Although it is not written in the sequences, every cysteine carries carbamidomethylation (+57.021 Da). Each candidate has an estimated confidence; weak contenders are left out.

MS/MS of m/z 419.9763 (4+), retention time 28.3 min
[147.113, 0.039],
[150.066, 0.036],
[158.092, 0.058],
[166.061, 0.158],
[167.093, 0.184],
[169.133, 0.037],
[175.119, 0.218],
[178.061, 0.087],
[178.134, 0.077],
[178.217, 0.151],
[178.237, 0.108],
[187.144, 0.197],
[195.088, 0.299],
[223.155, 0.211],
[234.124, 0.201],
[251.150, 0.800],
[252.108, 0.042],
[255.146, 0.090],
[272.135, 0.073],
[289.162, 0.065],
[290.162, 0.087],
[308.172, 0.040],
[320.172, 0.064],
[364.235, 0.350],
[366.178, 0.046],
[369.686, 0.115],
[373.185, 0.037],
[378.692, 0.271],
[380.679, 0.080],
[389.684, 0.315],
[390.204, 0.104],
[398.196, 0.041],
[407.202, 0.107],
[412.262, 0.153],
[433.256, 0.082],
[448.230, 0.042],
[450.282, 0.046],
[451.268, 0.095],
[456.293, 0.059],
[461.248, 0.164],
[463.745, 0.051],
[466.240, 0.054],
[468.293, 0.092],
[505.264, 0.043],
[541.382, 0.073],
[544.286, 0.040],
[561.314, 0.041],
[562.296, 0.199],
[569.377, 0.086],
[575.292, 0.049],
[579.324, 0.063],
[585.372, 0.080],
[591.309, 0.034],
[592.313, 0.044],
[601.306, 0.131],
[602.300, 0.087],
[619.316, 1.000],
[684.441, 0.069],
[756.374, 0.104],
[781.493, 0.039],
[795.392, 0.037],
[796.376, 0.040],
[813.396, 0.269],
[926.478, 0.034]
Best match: LHLSQATLGHGTATNR
Confidence: almost certain, 99%
Lower-ranked matches: n/a
Elemental formula: C70H117N25O23
Calculated monoisotopic mass: 1675.8754 Da
Precursor neutral mass: 1675.876 Da
Explained peaks: 158.092 is y1-17 | 167.093 is GH-28 internal | 175.119 is y1 | 195.088 is GH internal | 223.155 is a2 | 251.150 is b2 | 252.108 is GHG internal | 272.135 is y2-17 | 289.162 is y2 | 308.172 is LGH internal | 364.235 is b3 | 369.686 is y7-18^2+ | 373.185 is y3-17 | 378.692 is y7^2+ | 398.196 is y8-18^2+ | 407.202 is y8^2+ | 433.256 is b4-18 | 451.268 is b4 | 461.248 is y4 | 463.745 is y9^2+ | 466.240 is HLSQ internal | 505.264 is y10-18^2+ | 544.286 is y5-18 | 561.314 is b5-18 | 562.296 is y5 | 579.324 is b5 | 601.306 is y6-18 | 619.316 is y6 | 756.374 is y7 | 795.392 is y8-18 | 796.376 is y8-17 | 813.396 is y8 | 926.478 is y9

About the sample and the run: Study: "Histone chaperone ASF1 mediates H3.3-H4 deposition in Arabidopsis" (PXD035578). The sample was obtained from Arabidopsis thaliana. The sample: strain: Col-0; method: IP-MS, 140 min gradient, Orbitrap. Digest: trypsin. Ions fragmented via HCD.